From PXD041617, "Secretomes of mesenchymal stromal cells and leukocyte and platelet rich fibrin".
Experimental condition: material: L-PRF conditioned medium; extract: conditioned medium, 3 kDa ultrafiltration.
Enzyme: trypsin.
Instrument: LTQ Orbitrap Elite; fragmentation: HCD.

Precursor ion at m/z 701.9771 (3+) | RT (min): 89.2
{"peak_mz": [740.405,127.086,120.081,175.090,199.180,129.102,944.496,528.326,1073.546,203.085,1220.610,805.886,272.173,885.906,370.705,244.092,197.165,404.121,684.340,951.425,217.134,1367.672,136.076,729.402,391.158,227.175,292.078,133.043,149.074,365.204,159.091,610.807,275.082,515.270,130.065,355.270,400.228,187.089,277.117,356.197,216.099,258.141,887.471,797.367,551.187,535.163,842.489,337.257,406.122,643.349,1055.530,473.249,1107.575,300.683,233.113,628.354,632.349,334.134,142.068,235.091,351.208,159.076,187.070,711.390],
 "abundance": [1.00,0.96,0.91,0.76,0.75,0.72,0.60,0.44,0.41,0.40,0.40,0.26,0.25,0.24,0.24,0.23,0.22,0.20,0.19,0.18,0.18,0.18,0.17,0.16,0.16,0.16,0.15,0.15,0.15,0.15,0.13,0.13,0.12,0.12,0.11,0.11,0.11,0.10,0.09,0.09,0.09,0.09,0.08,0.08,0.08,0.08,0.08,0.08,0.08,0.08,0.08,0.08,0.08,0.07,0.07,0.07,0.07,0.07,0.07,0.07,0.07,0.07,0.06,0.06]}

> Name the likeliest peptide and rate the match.
1) AMMC(cam)NEFFEGFPDKQPR (confidence 99%)

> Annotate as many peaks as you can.
F immonium 120.081 | C(cam) immonium 133.043 | internal EG-CO 159.076 | a2 175.090 | internal EG 187.070 | b2 203.085 | internal NE-CO 216.099 | internal NE 244.092 | y2 272.173 | internal C(cam)N 275.082 | internal EF 277.117 | internal MC(cam) 292.078 | y6(2+) 370.705 | y3 400.228 | internal C(cam)NE 404.121 | internal MC(cam)N 406.122 | y4 528.326 | internal MC(cam)NE 535.163 | y10(2+) 610.807 | y5 643.349 | y11(2+) 684.340 | y6 740.405 | y13-NH3(2+) 797.367 | y13(2+) 805.886 | y14(2+) 885.906 | y7 887.471 | y8 944.496 | y15(2+) 951.425 | y9-H2O 1055.530 | y9 1073.546 | y10 1220.610 | y11 1367.672

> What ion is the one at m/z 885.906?
m/z 885.906 is identified as y14(2+), representing the last 14 residues (CNEFFEGFPDKQPR), charge 2+.

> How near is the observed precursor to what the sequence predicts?
Theoretical m/z = 701.9744, thus error = +3.9 ppm.